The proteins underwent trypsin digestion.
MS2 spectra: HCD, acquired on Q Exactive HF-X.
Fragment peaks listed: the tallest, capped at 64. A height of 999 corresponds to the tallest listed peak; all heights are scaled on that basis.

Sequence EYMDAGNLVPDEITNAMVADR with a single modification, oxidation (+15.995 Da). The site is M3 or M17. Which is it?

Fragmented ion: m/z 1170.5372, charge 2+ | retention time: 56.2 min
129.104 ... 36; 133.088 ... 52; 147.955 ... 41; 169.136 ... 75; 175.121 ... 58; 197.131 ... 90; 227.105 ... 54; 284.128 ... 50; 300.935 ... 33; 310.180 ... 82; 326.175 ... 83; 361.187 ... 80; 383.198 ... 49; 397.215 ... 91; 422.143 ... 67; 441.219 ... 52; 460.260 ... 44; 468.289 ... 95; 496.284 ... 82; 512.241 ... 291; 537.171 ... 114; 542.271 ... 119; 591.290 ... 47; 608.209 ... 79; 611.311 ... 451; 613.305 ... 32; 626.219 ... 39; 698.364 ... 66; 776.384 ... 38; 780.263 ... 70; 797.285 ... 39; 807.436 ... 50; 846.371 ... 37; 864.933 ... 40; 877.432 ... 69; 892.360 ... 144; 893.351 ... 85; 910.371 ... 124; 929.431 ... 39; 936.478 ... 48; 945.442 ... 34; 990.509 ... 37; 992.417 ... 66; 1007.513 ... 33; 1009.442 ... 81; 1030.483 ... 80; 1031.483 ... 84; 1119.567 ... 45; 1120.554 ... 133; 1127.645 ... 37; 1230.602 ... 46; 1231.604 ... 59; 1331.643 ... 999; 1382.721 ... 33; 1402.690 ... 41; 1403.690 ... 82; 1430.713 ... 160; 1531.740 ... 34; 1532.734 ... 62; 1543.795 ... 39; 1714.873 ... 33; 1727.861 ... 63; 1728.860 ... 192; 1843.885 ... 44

The peptide is EYM(ox)DAGNLVPDEITNAMVADR, with the modification on M3. A modification at M3 accounts for b8 at 910.371, y12 at 1331.643 and y13 at 1430.713, whereas one at M17 does not.

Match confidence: 90%
Ions assigned: 169.136: VP-CO internal, 175.121: y1, 197.131: VP internal, 361.187: y3, 422.143: b3-H2O, 460.260: y4, 537.171: b4-H2O, 591.290: y5, 608.209: b5-H2O, 626.219: b5, 776.384: y7, 780.263: b7-NH3, 797.285: b7, 846.371: b8-CH4SO, 877.432: y8, 892.360: b8-H2O, 893.351: b8-NH3, 910.371: b8, 945.442: b9-CH4SO, 990.509: y9, 992.417: b9-NH3, 1009.442: b9, 1119.567: y10, 1331.643: y12, 1430.713: y13, 1543.795: y14, 1714.873: y16